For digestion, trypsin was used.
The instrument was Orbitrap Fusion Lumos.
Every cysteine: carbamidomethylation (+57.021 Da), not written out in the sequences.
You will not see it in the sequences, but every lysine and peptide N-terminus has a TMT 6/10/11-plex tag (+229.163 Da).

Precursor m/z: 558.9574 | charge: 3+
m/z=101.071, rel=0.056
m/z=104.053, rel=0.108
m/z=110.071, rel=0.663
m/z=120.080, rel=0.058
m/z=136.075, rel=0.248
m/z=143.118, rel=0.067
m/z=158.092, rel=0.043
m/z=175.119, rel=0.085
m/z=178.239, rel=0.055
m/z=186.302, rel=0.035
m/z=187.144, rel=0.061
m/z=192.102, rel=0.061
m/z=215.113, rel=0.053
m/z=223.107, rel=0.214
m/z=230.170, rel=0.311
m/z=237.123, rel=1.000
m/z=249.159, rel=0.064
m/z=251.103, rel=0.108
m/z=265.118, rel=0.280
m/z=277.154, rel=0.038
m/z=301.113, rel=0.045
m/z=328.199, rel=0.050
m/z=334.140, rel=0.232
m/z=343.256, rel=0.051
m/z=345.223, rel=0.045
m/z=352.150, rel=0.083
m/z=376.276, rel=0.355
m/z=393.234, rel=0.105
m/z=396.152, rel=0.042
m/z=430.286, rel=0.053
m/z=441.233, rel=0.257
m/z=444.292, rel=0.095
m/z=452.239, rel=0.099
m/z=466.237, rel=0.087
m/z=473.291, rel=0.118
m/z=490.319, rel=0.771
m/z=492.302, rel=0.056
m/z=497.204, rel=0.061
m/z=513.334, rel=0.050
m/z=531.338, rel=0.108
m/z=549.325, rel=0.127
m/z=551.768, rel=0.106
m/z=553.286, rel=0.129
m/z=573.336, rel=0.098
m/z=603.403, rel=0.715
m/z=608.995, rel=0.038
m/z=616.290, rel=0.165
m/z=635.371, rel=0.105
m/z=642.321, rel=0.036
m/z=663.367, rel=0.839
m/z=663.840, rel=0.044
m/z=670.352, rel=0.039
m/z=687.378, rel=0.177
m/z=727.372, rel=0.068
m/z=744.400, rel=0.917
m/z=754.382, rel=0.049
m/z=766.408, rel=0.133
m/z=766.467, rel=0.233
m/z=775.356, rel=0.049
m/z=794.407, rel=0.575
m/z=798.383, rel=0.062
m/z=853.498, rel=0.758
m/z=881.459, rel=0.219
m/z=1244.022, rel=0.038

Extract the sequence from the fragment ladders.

The precursor, m/z 558.9574 with charge state 3+, has neutral mass 1673.850 Da.

Starting from water plus a proton (19.018), the y series reads from the C-terminus:
y1 175.119: +156.101 = R
y3 345.223: +170.104 = a gap that could be A + V, or G + L/I
y4 444.292: +99.069 = V
y5 573.336: +129.044 = E
y6 687.378: +114.042 = N
y7 744.400: +57.022 = G
y8 881.459: +137.059 = H
What is left from the last y ion to MH+: 793.40 = a gap, not read here

b series, read from the N-terminus, beginning at a proton (1.007):
b1 393.234: +392.227 = Y with the terminal +229.16
b2 492.302: +99.068 = V
b3 549.325: +57.023 = G
b4 663.367: +114.042 = N
b5 794.407: +131.040 = M

Combined: YVGNMHGNEV<170.104>R. These steps give only the mass of each gap.

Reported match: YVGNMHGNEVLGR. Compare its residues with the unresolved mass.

The gap of 170.104 is LG, calculated 170.106.
Whole peptide: calculated 1673.851 Da, measured 1673.850.

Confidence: firm
Peak assignments: 175.119: y1; 345.223: y3; 444.292: y4; 573.336: y5; 687.378: y6; 744.400: y7; 881.459: y8; 441.233: y8++; 393.234: b1; 492.302: b2; 549.325: b3; 663.367: b4; 794.407: b5; 466.237: b6++; 551.768: b8++; 616.290: b9++; 158.092: y1-NH3; 215.113: y2-NH3; 328.199: y3-NH3; 670.352: y6-NH3; 727.372: y7-NH3; 635.371: a4; 766.408: a5; 553.286: prec-NH3+++; 301.113: int(GNE); 104.053: immonium M; 110.071: immonium H; 136.075: immonium Y; 230.170: tag ion